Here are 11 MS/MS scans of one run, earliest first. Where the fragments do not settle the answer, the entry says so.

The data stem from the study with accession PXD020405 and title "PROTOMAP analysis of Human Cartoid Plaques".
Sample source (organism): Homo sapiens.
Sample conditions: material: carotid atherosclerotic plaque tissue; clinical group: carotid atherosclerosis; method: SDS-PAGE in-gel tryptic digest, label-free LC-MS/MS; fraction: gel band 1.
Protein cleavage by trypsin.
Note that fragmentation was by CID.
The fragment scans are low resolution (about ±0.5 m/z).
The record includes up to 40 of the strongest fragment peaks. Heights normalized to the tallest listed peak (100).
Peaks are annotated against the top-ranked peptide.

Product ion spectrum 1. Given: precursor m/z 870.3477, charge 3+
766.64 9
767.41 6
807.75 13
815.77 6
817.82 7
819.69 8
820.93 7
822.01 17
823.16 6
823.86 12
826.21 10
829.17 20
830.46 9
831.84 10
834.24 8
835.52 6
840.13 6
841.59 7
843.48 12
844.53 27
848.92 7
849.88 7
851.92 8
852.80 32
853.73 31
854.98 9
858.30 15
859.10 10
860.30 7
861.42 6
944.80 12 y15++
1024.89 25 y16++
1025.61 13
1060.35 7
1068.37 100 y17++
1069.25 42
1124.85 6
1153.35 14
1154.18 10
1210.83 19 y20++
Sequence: TSDGLSC(cam)QDIN(deam)EC(cam)QESSPC(cam)HQR
Match probability: 45%
Close rivals: TSDGLSC(cam)QDINEC(cam)Q(deam)ESSPC(cam)HQR (15%); TSDGLSC(cam)QDINEC(cam)QESSPC(cam)HQ(deam)R (15%); TSDGLSC(cam)Q(deam)DINEC(cam)QESSPC(cam)HQR (10%)
Localization is not certain.
Taxon: Homo sapiens | Observed mass: 2608.021 Da

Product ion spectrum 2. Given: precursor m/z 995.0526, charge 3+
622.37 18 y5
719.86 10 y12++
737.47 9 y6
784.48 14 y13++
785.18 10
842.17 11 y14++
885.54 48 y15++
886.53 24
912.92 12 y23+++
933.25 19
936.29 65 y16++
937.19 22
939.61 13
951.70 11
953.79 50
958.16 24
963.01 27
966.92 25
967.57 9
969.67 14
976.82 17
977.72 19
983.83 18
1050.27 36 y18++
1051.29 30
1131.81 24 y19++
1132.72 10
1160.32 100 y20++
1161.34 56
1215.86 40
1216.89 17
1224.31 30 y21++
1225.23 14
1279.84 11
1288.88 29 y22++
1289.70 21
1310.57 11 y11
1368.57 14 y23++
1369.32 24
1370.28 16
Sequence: C(cam)SC(cam)EQGYEVTSDEKGC(pam)QDVDEC(cam)ASR
Match probability: 70%
Observed mass: 2982.136 Da

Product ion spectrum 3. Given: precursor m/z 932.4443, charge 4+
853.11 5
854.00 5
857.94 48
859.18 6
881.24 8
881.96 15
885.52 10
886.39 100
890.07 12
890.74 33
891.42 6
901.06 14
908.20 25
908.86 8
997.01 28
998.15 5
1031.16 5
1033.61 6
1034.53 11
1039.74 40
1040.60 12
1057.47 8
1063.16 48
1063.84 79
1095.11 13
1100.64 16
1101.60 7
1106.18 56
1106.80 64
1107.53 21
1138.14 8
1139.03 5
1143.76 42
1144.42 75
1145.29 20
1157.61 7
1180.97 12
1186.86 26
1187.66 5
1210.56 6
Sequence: no confident match
Observed mass: 3725.748 Da

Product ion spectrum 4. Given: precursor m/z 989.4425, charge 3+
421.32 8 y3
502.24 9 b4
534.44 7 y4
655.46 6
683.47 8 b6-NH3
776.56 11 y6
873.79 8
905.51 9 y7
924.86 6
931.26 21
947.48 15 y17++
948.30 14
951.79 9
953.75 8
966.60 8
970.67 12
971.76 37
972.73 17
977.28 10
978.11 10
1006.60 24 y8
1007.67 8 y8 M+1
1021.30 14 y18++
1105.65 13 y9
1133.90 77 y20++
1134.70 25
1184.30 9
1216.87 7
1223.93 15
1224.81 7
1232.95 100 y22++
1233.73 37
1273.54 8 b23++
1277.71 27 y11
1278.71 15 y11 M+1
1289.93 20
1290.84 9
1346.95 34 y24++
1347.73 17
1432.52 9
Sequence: LC(cam)NNPTPQ(deam)FGGKDC(cam)VGDVTENQIC(cam)NK
Match probability: 70%
Close rivals: LC(cam)NN(deam)PTPQFGGKDC(cam)VGDVTENQIC(cam)NK (10%); LC(cam)N(deam)NPTPQFGGKDC(cam)VGDVTENQIC(cam)NK (5%)
Localization is not certain.
Taxon: Homo sapiens | Observed mass: 2965.306 Da

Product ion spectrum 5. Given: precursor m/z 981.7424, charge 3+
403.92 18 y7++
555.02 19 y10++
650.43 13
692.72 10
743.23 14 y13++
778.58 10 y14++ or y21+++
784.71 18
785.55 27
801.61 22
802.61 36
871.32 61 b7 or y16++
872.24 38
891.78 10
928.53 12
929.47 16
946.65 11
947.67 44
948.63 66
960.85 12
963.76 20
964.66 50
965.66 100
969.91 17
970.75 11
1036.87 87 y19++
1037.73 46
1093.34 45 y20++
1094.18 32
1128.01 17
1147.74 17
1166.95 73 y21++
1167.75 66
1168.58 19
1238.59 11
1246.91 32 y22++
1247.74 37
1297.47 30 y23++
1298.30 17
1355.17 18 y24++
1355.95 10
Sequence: FSDTC(cam)FLDTDGQ(deam)ATC(cam)DAC(cam)APGYTGRR
Match probability: 45%
Observed mass: 2942.205 Da

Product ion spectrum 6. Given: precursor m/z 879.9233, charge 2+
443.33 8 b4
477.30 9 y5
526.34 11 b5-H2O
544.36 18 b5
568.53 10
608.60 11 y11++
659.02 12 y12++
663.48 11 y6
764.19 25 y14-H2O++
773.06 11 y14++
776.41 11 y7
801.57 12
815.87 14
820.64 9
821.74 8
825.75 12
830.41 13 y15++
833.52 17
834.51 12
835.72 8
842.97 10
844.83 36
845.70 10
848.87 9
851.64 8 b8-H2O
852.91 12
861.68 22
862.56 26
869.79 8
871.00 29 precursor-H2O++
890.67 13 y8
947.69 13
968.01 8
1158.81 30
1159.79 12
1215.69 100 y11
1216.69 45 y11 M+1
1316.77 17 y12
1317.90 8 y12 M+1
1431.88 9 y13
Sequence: VDIDTPDINIE(cam)GSEGK
Match probability: 50%
Close rivals: VDIDTPDINIEGSE(cam)GK (20%)
Localization is not certain.
Observed mass: 1757.832 Da

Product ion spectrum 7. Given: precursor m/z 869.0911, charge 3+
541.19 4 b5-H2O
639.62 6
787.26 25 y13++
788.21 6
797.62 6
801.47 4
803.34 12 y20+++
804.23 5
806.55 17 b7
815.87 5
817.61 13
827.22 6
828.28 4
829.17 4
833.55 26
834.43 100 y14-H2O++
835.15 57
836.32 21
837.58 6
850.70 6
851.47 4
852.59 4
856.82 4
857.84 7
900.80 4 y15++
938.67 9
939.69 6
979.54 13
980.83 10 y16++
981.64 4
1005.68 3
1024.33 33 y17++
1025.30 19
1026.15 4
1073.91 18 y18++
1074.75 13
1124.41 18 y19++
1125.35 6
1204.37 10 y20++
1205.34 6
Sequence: TPC(cam)TVSC(cam)NIPVVSGKE(cam)C(cam)EEIIR
Match probability: 15%
Close rivals: TPC(cam)TVSC(cam)NIPVVSGKEC(cam)EE(cam)IIR (10%); TPC(cam)TVSC(cam)NIPVVSGKEC(cam)E(cam)EIIR (10%)
Localization is not certain.
Observed mass: 2604.251 Da

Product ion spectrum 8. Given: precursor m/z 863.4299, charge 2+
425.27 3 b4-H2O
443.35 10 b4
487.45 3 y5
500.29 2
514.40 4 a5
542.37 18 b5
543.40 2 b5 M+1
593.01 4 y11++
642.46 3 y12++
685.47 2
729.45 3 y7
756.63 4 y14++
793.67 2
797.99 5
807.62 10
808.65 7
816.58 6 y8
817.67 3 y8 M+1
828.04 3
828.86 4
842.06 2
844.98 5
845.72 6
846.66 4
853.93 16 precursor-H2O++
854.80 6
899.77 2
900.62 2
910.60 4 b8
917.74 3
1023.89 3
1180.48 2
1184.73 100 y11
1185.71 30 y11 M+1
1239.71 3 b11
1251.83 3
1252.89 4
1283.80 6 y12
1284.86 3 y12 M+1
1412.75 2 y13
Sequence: VDVEVPD(cam)VSLEGPEGK
Match probability: 40%
Observed mass: 1724.845 Da

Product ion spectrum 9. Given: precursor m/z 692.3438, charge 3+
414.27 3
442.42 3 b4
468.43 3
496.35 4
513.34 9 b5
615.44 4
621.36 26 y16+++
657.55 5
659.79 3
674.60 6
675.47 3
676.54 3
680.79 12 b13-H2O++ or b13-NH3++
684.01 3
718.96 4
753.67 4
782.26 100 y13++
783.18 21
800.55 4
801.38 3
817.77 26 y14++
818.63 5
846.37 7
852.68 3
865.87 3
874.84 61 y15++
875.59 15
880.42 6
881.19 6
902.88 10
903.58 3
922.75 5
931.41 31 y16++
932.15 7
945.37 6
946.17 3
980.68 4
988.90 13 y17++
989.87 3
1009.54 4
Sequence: VDINAPDVD(cam)VQGPDWHLK
Match probability: 50%
Close rivals: VDINAPDVDVQGPD(cam)WHLK (10%); VDINAPDVDVQGPDWH(cam)LK (10%)
Localization is not certain.
Observed mass: 2074.010 Da

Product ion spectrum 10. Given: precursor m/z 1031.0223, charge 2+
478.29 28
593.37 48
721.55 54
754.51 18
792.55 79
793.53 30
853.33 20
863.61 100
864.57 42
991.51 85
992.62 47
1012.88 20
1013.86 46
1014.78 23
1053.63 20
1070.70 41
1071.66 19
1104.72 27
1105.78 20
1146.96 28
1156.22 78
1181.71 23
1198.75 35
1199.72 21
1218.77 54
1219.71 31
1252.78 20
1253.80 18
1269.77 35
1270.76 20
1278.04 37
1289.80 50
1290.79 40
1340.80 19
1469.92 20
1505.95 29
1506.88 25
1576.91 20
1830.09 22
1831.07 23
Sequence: no reliable match
Observed mass: 2060.030 Da

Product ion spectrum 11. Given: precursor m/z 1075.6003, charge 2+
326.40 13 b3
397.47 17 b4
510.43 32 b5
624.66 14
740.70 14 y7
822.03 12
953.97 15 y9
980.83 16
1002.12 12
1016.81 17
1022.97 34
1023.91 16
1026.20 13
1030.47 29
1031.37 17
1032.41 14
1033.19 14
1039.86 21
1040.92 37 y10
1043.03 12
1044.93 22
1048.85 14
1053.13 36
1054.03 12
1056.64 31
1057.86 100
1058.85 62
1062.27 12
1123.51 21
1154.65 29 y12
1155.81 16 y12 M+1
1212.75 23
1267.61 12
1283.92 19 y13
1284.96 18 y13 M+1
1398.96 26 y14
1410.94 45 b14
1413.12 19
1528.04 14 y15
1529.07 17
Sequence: (fo)-LLAALLEDEGGSGRPLLQAAK
Match probability: 90%
Theoretical neutral mass: 2149.1743 Da | Intensity explained: 32% | Taxon: Homo sapiens | Observed mass: 2149.186 Da | Stretches of unproven order: L1-A3, G13-R14, P15-K21